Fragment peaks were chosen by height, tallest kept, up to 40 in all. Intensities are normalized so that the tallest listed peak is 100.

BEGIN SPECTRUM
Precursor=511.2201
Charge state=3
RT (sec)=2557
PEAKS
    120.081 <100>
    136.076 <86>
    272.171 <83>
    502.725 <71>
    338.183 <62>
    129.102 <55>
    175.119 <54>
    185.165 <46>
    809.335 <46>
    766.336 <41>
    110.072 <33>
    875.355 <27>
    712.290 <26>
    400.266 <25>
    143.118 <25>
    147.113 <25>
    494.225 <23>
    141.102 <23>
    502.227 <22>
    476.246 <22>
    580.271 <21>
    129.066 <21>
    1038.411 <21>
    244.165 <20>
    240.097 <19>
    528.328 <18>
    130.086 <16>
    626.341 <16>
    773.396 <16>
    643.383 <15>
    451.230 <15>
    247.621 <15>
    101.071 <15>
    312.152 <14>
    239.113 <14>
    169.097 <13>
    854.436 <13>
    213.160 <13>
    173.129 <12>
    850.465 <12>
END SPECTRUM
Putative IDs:
#1 PASTHYYGDSDYR, probability 99%
Mods: none
Theoretical neutral mass: 1530.6375 Da
Error: +0.6 ppm
Backbone bonds with an ion: 6 of 12
Source protein: Protein bassoon (BSN, Q9UPA5)
Measured neutral mass: 1530.638 Da
Order not shown by the fragments: P1-A2, S3-H5, G8-D11
Matched peaks: 175.119 y1 | 338.183 y2 | 712.290 y6 | 875.355 y7 | 1038.411 y8 | 169.097 b2 | 247.621 b5++ | 141.102 a2 | 110.072 imm. H | 136.076 imm. Y

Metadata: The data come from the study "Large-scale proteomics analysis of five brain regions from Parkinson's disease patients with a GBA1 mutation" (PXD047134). organism=Homo sapiens. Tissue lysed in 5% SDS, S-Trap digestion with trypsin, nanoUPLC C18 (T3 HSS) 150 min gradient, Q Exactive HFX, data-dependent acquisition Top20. Experimental condition: material: brain tissue; clinical group: idiopathic Parkinson's disease. Proteins were digested with trypsin. Fragmented using HCD.